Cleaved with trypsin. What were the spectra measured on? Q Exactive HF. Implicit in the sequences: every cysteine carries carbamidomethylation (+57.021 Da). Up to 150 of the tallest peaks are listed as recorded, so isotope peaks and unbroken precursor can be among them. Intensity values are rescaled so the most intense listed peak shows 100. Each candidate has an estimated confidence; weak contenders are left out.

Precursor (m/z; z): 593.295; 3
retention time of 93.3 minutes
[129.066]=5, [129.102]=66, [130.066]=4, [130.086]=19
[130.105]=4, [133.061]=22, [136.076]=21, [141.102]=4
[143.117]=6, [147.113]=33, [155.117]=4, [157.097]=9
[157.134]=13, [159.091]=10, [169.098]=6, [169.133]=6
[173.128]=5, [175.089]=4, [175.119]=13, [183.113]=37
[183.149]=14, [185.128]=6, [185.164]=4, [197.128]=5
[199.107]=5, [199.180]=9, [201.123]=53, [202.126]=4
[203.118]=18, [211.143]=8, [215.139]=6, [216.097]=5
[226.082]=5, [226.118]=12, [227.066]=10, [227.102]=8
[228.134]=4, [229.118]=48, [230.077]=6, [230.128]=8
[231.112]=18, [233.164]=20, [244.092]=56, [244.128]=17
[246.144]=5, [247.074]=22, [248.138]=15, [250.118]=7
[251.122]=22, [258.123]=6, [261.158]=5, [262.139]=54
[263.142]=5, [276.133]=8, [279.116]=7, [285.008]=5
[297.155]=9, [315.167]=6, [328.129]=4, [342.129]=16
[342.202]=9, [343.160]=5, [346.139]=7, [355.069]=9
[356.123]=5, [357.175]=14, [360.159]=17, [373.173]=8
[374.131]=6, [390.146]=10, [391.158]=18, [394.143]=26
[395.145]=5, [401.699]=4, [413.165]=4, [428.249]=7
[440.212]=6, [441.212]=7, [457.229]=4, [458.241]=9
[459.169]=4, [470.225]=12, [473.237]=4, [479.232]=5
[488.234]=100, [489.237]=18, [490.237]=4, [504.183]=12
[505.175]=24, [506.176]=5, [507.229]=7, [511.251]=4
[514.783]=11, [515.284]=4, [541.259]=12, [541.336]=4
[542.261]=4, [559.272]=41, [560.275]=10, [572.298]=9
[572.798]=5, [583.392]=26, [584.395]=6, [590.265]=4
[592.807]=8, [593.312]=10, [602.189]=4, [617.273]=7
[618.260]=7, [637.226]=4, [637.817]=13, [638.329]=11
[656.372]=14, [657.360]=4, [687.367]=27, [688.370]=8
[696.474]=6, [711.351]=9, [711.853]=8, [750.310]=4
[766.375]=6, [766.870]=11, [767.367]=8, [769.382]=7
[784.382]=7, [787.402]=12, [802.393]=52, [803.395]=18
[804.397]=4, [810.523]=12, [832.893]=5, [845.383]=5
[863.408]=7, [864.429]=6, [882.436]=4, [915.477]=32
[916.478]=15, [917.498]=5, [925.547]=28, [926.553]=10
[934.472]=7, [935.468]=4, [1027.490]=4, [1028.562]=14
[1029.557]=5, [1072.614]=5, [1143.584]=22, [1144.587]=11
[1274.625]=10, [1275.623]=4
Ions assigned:
m/z 129.102: y1-H2O
m/z 130.086: y1-NH3
m/z 130.105: y1-H2O isotope
m/z 141.102: int AP-CO
m/z 147.113: y1
m/z 169.098: int AP
m/z 199.107: int PE-CO
m/z 201.123: a2
m/z 202.126: a2 isotope
m/z 216.097: int DQ-CO
m/z 227.102: int PE
m/z 229.118: b2
m/z 244.092: int DQ
m/z 244.128: y2-H2O
m/z 247.074: int MD
m/z 248.138: int QF-CO
m/z 251.122: int FM-CO
m/z 262.139: y2
m/z 263.142: y2 isotope
m/z 276.133: int QF
m/z 279.116: int FM
m/z 315.167: int DKA
m/z 342.129: int PED
m/z 342.202: int DLI
m/z 357.175: b3
m/z 360.159: int MDL
m/z 373.173: y3-H2O
m/z 391.158: int DQF
m/z 394.143: int FMD
m/z 395.145: int FMD isotope
m/z 401.699: y7 2+
m/z 413.165: int APED
m/z 428.249: int IDKA
m/z 457.229: int DLID
m/z 458.241: y8 2+
m/z 470.225: y4-H2O
m/z 488.234: y4
m/z 489.237: y4 isotope
m/z 490.237: y4 2nd isotope
m/z 507.229: int FMDL
m/z 514.783: y9 2+
m/z 515.284: y9 2+ isotope
m/z 541.259: y5-H2O
m/z 542.261: y5-H2O isotope
m/z 559.272: y5
m/z 560.275: y5 isotope
m/z 572.298: y10 2+
m/z 572.798: y10 2+ isotope
m/z 617.273: b5-H2O
m/z 618.260: b5-NH3
m/z 637.817: y11 2+
m/z 687.367: y6
m/z 688.370: y6 isotope
m/z 711.351: y12 2+
m/z 711.853: y12 2+ isotope
m/z 750.310: b6
m/z 766.375: y13-H2O 2+
m/z 766.870: y13-NH3 2+
m/z 767.367: y13-NH3 2+ isotope
m/z 784.382: y7-H2O
m/z 802.393: y7
m/z 803.395: y7 isotope
m/z 804.397: y7 2nd isotope
m/z 832.893: y14 2+
m/z 845.383: b7-H2O
m/z 915.477: y8
m/z 916.478: y8 isotope
m/z 1028.562: y9
m/z 1029.557: y9 isotope
m/z 1143.584: y10
m/z 1144.587: y10 isotope
m/z 1274.625: y11
m/z 1275.623: y11 isotope
Best match: LDQFMDLIDKAPEDK - 0.99
Modified residues: none; Calculated mass: 1776.8604 Da; Intensity explained: 63%; Bond coverage: 13 of 14